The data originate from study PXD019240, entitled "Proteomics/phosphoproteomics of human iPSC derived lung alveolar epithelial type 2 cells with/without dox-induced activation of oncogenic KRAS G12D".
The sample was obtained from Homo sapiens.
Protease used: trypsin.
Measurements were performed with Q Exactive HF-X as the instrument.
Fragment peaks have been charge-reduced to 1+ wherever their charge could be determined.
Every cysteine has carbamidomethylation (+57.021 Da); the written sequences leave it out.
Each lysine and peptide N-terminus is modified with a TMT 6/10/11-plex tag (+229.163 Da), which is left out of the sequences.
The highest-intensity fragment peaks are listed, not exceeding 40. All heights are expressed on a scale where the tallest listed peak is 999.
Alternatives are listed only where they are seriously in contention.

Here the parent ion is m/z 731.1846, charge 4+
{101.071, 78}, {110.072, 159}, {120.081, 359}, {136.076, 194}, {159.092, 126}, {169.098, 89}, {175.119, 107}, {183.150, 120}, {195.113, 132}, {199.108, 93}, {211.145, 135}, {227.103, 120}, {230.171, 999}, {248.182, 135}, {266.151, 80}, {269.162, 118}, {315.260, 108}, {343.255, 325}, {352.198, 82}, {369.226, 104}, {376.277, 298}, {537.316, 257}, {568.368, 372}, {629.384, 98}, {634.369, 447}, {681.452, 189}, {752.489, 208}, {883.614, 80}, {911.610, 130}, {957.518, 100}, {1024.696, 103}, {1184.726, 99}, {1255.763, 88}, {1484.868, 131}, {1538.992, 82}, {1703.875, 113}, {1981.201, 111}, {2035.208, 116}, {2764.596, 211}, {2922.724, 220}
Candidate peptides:
1. AGKPVICATQMLESMIKK: 90%
Modified residues: only the fixed ones | Formula: C118[13C]16H233N27[15N]4O33S3 | Precursor mass error: +0.2 ppm | Matched intensity: 28% | Bond coverage: 6 of 17 | Protein: Pyruvate kinase PKM (PKM, P14618) | Residues the ladder does not order: A1-V5, T9-Q10, M11-K17
Fragment assignments:
101.071: immonium Q
230.171: cleaved tag
376.277: y1
883.614: a5
911.610: b5
1024.696: b6
1184.726: b7
1255.763: b8
1484.868: b10